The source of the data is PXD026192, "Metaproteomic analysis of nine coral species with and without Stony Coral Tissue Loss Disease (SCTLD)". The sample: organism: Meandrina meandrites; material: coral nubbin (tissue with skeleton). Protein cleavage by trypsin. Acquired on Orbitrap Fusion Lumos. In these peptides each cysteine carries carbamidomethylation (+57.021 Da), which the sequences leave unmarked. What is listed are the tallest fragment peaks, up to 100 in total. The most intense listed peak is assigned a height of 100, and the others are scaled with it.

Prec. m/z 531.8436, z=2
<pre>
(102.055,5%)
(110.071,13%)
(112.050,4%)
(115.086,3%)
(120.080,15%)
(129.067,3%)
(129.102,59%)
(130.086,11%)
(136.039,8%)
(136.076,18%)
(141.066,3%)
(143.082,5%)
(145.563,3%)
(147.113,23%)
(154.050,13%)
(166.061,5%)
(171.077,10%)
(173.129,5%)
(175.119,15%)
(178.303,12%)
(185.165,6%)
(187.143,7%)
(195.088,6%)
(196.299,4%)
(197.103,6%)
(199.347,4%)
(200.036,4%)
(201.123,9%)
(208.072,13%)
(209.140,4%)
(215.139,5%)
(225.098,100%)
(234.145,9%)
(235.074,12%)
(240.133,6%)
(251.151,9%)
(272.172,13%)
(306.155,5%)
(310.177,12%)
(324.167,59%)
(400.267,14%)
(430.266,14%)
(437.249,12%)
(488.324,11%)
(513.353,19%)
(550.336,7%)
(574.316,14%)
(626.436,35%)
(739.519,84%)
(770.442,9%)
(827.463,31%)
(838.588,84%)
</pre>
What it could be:
* SHVIILKPR (confidence 75%)
* SHVILLKPR (confidence 25%)
Observed mass: 1061.673 Da
Annotated peaks (top candidate): 175.119 y1 | 272.172 y2 | 400.267 y3 | 513.353 y4 | 626.436 y5 | 739.519 y6 | 838.588 y7 | 488.324 y8²⁺ | 225.098 b2 | 324.167 b3 | 437.249 b4 | 550.336 b5 | 306.155 b3-H2O | 197.103 a2 | 110.071 immonium H